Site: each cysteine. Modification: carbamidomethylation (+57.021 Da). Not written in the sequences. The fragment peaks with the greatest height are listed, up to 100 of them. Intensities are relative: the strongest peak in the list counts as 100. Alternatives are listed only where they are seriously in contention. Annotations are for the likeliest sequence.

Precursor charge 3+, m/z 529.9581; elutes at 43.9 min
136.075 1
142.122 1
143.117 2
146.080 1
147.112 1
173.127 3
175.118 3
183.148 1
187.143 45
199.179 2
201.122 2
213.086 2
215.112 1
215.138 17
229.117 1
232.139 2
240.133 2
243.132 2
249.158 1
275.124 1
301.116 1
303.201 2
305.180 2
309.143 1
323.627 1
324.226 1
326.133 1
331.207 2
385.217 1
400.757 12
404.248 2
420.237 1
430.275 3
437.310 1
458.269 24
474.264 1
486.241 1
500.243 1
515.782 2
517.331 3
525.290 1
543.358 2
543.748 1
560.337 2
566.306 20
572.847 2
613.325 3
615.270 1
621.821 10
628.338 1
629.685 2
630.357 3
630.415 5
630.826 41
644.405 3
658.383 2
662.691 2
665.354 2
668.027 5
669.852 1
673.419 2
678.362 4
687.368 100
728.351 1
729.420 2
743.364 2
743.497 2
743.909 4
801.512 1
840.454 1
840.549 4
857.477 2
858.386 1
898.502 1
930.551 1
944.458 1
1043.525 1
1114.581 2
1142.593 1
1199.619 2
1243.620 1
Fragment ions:
175.118 y1
187.143 a2
215.112 y2-NH3
215.138 b2
232.139 y2
243.132 int(IE)
331.207 y3
400.757 y7²⁺
430.275 y4
458.269 y8²⁺
515.782 y9²⁺
543.358 y5
566.306 y10²⁺
621.821 y11-H2O²⁺
630.826 y11²⁺
644.405 y6
678.362 y12-H2O²⁺
687.368 y12²⁺
743.909 y13²⁺
898.502 y8-NH3
944.458 b8
1114.581 y10-NH3
1243.620 y11-NH3
Likeliest peptide: TLIETDDRTIVVGR
Confidence: 0.99
Other possibilities: none in contention
Modifications: none; Chemical formula: C67H118N20O24; Error: -6.5 ppm; Intensity explained: 75%; Bonds covered: 13 of 13; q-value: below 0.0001; Measured neutral mass: 1586.852 Da; Stretches of unproven order: none

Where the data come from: Proteins were proteolysed with trypsin. For these measurements the instrument was Orbitrap Fusion Lumos and fragmentation was done by HCD.